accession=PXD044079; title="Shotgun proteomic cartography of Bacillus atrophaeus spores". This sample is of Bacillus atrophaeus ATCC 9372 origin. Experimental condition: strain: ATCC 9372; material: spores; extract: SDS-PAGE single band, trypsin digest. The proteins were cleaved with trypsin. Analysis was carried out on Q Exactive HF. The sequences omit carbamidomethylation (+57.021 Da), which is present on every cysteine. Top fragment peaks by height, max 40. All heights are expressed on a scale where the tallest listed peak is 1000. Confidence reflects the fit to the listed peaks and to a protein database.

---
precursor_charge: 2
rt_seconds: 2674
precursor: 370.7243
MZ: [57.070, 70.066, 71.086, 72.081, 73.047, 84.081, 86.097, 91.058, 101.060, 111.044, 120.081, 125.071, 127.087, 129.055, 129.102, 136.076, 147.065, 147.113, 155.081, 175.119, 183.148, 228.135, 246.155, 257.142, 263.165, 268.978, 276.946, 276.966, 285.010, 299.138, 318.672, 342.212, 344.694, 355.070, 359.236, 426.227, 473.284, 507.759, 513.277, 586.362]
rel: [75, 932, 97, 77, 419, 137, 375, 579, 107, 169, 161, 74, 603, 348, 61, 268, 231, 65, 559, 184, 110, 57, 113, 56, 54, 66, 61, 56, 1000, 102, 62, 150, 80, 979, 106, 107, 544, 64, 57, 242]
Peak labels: 175.119 y1 | 246.155 y2 | 359.236 y3 | 473.284 y4 | 586.362 y5 | 342.212 y6++ | 155.081 b2 | 127.087 a2 | 70.066 imm P | 86.097 imm L/I
Best candidate: GPLNIAR 99%
Modifications: none; Calculated monoisotopic mass: 739.4341 Da; Share of listed intensity explained: 40%; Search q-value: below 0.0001; From protein: Monooxygenase (BATR1942_20545, A0ABM5M4U0); Order taken from the database: none